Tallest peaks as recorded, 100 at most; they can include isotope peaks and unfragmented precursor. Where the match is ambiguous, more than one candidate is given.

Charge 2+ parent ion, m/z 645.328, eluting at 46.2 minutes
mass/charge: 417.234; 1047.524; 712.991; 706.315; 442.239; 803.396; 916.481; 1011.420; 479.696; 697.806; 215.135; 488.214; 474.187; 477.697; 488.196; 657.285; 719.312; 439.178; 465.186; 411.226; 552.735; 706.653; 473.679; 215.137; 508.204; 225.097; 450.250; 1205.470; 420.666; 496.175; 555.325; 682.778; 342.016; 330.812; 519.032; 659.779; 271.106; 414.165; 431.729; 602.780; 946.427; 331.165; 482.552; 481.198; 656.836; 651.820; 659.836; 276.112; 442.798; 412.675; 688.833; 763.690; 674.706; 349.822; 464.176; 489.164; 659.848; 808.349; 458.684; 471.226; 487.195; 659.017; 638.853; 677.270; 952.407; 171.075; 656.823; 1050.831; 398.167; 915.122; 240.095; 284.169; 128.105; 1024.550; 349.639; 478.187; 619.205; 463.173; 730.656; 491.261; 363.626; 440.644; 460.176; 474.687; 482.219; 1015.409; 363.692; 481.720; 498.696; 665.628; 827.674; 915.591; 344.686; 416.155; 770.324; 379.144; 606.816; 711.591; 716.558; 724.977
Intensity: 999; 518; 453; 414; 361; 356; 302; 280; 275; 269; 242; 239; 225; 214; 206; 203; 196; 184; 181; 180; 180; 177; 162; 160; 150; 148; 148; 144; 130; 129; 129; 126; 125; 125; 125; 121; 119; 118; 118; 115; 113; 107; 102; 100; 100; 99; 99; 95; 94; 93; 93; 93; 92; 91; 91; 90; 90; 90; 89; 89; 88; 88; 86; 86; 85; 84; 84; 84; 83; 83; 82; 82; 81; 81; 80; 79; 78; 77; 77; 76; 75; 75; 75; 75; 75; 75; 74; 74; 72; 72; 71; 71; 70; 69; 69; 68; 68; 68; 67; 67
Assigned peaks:
ion	m/z
a_2	215.14
y_5^2	344.69
y_6	803.40
y_7	916.48
y_8	1047.52
Possible peptides:
* EIMIDRDEIR (90%)
PTMs: none; Elemental formula: C53H92N16O19S; Matched intensity: 10%; From protein: Translation initiation factor 2 subunit beta (eif2b, A0A1N5V1T7); Protein positions: 139-148; Organism: Cuniculiplasma divulgatum; Observed mass: 1288.641 Da; Order not shown by the fragments: E1-I2, R6-R10

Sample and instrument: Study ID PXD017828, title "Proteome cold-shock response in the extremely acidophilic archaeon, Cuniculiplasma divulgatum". The sample was obtained from Cuniculiplasma divulgatum. Recorded for this sample: strain: S5 (JCM 30642T); material: cells; medium: modified DSMZ medium 88. The proteins had been digested by trypsin.